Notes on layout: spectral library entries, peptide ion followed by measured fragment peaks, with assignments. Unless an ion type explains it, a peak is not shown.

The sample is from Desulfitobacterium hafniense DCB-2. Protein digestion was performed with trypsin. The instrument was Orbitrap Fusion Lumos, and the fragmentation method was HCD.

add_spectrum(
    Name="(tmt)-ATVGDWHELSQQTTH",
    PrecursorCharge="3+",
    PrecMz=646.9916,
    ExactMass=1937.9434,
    ms2={110.072: (999, "immonium H"), 156.077: (652, "y1"), 159.092: (210, "immonium W"), 230.171: (392, "intact tag"), 239.115: (157, "y2-H2O"), 257.125: (276, "y2"), 267.110: (66, "internal HE"), 273.214: (43, "a1"), 324.147: (69, "internal WH"), 344.158: (51, "internal SQQ"), 358.174: (84, "y3"), 402.257: (110, "b2"), 453.189: (49, "internal WHE"), 498.762: (111, "b7^2"), 501.327: (120, "b3"), 558.349: (52, "b4"), 563.283: (245, "b8^2"), 654.334: (45, "b10-H2O^2"), 654.836: (57, "b10-H2O^2 isotope"), 663.342: (71, "b10^2"), 673.375: (924, "b5"), 814.407: (74, "y7"), 831.462: (111, "a6"), 859.456: (351, "b6"), 943.448: (63, "y8")}
)
How sure: 99%

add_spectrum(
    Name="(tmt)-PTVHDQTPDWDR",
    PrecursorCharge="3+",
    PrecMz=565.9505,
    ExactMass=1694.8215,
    ms2={101.071: (31, "immonium Q"), 110.072: (800, "immonium H"), 158.093: (46, "y1-NH3"), 159.092: (105, "immonium W"), 175.120: (478, "y1"), 185.093: (40, "internal PD-CO"), 213.088: (108, "internal PD"), 230.171: (142, "intact tag"), 244.094: (62, "internal DQ"), 253.094: (174, "internal HD"), 273.121: (55, "y2-NH3"), 274.120: (25, "internal DW-CO"), 290.147: (51, "y2"), 302.115: (44, "internal DW"), 332.705: (218, "b4^2"), 344.658: (65, "y5^2"), 381.154: (33, "internal HDQ"), 390.218: (471, "b5^2"), 399.168: (42, "internal PDW"), 400.278: (89, "a2"), 410.263: (65, "b2-H2O"), 428.273: (545, "b2"), 454.248: (150, "b6^2"), 476.227: (644, "y3"), 495.767: (68, "b7-H2O^2"), 499.347: (373, "a3"), 509.332: (136, "b3-H2O"), 514.196: (78, "internal PDWD"), 527.342: (999, "b3"), 574.228: (40, "y4-NH3"), 591.255: (144, "y4"), 636.407: (62, "a4"), 664.402: (120, "b4"), 671.281: (81, "y5-NH3"), 688.308: (688, "y5"), 779.429: (224, "b5"), 789.356: (162, "y6"), 899.404: (49, "y7-H2O"), 900.391: (140, "y7-NH3"), 907.488: (35, "b6"), 917.414: (152, "y7"), 1015.425: (32, "y8-NH3"), 1032.442: (199, "y8"), 1169.501: (36, "y9"), 1170.503: (48, "y9 isotope")}
)
How sure: 99%

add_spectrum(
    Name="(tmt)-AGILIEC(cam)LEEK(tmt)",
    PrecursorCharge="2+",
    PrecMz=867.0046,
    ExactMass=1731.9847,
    ms2={230.171: (999, "intact tag"), 358.231: (415, "b2"), 376.277: (400, "y1"), 443.321: (343, "a3"), 471.316: (492, "b3"), 505.318: (125, "y2"), 584.400: (364, "b4"), 634.364: (206, "y3"), 697.484: (150, "b5"), 826.527: (267, "b6"), 907.484: (127, "y5"), 1036.518: (159, "y6")}
)
How sure: 99%

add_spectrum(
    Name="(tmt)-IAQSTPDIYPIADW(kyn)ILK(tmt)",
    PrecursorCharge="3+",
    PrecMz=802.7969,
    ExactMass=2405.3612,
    ms2={136.076: (271, "immonium Y"), 183.150: (378, "internal PI-CO"), 211.144: (135, "internal PI"), 213.088: (302, "internal PD"), 230.171: (333, "intact tag"), 282.181: (97, "internal PIA"), 326.172: (80, "internal PDI"), 343.256: (109, "b1"), 376.278: (494, "y1"), 377.147: (68, "internal ADW(kyn)"), 414.295: (102, "b2"), 489.362: (665, "y2"), 542.353: (223, "b3"), 602.446: (208, "y3"), 611.375: (67, "b4-H2O"), 629.385: (154, "b4"), 702.439: (130, "a5"), 712.422: (124, "b5-H2O"), 730.433: (451, "b5"), 792.522: (116, "y4"), 907.546: (164, "y5"), 924.506: (100, "b7-H2O"), 942.513: (999, "b7"), 978.584: (205, "y6"), 1027.607: (119, "a8"), 1055.600: (219, "b8"), 1188.726: (169, "y8"), 1218.659: (254, "b9")}
)
How sure: 90%